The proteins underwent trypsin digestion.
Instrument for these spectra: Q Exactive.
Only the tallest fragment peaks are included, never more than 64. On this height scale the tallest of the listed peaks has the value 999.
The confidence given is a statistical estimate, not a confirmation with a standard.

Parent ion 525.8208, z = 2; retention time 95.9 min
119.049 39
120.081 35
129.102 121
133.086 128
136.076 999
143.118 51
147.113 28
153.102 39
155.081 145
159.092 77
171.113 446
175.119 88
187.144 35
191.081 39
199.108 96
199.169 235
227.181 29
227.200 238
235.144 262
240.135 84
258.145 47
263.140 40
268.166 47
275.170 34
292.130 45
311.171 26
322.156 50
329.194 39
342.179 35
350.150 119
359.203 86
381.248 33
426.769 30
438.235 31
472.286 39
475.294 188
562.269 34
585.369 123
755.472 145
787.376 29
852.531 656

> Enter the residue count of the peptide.
It has 10 residues.

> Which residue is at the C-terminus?
Arginine [R].

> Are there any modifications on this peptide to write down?
No modification to report.

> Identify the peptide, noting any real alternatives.
TPPGILLPSR
Confidence in the match: very high
Next best: none close

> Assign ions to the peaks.
a2 at 171.113; y1 at 175.119; b2 at 199.108; a3 at 268.166; y3-NH3 at 342.179; y3 at 359.203; int(PGIL) at 381.248; y8²⁺ at 426.769; y4 at 472.286; y9²⁺ at 475.294; y5 at 585.369; y7 at 755.472; y8 at 852.531